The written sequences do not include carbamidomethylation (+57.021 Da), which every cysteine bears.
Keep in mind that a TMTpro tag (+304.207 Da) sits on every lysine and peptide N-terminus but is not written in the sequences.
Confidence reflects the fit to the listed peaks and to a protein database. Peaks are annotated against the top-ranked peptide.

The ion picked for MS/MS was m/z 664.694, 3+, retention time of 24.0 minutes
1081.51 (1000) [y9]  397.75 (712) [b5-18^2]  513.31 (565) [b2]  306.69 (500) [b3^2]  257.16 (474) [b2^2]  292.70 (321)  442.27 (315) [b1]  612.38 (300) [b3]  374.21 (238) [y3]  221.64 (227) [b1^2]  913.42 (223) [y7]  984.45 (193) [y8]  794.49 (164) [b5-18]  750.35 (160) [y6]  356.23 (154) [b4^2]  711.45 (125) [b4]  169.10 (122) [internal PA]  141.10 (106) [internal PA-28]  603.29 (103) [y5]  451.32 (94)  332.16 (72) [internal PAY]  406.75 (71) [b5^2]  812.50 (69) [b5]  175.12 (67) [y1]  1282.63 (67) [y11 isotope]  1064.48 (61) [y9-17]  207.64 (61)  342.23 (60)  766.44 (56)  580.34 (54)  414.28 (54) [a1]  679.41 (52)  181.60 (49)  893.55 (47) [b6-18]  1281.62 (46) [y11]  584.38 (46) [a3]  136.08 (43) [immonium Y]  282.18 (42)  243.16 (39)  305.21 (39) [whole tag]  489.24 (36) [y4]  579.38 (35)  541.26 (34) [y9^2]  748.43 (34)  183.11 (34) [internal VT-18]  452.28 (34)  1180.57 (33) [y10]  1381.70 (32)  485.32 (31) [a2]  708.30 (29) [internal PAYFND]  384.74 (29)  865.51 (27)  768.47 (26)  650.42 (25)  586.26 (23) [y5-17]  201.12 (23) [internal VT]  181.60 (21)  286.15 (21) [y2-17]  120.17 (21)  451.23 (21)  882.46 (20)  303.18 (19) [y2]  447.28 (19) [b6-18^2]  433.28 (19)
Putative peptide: HAVVTVPAYFNDAQR (high, 99%)
Molecular formula: C84[13C]7H139N23[15N]2O25; Calculated mass: 1991.0549 Da; Intensity explained: 85%; Cleavages seen: 14 of 14; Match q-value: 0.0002; Protein: Endoplasmic reticulum chaperone BiP (Hspa5, P20029); Residues: 168-182; Neutral mass: 1991.060 Da

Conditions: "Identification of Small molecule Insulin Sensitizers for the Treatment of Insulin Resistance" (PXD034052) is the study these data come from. The biological material was derived from Mus musculus. The study develops a luminescence-based high-throughput assay for GLUT4 translocation and identifies a small-molecule insulin sensitizer that acts through Unc119 proteins, independently of PPAR. Proteomics samples were TMTpro 16-plex labelled, pooled and fractionated, so each run holds a mix of conditions. The sample: multiplex: pooled TMTpro-16plex channels of mixed experimental conditions. Digestion was done with trypsin. The instrument was Orbitrap Eclipse, and the fragmentation method was HCD.